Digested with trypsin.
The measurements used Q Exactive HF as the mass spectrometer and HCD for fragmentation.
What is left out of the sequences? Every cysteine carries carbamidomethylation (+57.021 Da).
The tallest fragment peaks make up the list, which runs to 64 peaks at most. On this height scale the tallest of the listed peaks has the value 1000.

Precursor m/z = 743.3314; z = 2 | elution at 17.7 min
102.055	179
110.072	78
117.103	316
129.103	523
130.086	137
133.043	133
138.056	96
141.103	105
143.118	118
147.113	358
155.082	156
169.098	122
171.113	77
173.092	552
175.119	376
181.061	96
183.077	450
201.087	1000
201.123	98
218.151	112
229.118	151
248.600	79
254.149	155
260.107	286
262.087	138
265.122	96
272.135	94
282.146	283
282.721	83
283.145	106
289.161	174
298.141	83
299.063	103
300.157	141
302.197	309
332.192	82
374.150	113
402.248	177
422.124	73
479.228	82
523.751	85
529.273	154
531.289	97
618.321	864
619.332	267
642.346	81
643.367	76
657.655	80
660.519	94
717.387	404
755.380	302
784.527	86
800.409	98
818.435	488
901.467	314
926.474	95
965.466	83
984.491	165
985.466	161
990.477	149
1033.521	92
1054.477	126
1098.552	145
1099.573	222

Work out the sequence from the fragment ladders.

The precursor's neutral mass is 1484.648 Da, given m/z 743.3314 and charge 2+.

From the C-terminus, the y series, with water plus one proton (19.018) as its origin:
y1 175.119: +156.101 = R
y2 289.161: +114.042 = N
y3 402.248: +113.087 = L/I
y4 531.289: +129.041 = E
y5 618.321: +87.032 = S
y6 717.387: +99.066 = V
y7 818.435: +101.048 = T
y8 965.466: +147.031 = M(+15.99)
Step from the last y ion to MH+: 520.19 = an unresolved gap

With a proton (1.007) as the starting point, the b ladder from the N-terminus reads:
b2 260.107: +259.100 = a gap (could be C(+57.02) + V, or M + Q, in either order)
b3 374.150: +114.043 = N

b 374.150 plus y 965.466 differs from the neutral mass plus two protons by 147.05 = M(+15.99)

These steps get as far as <259.100>NM[Oxidation]M[Oxidation]TVSELNR, leaving the gaps open. L stands for leucine or isoleucine, which have the same mass.

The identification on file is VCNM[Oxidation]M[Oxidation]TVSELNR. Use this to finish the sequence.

The gap of 259.100 is VC[Carbamidomethyl], calculated 259.099.
Peptide mass: 1484.642 Da (calculated).

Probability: 99%
Marked peaks: 102.055 (imm E), 133.043 (imm C(cam)), 175.119 (y1), 260.107 (b2), 272.135 (y2-NH3), 289.161 (y2), 374.150 (b3), 402.248 (y3), 531.289 (y4), 618.321 (y5), 717.387 (y6), 818.435 (y7), 965.466 (y8)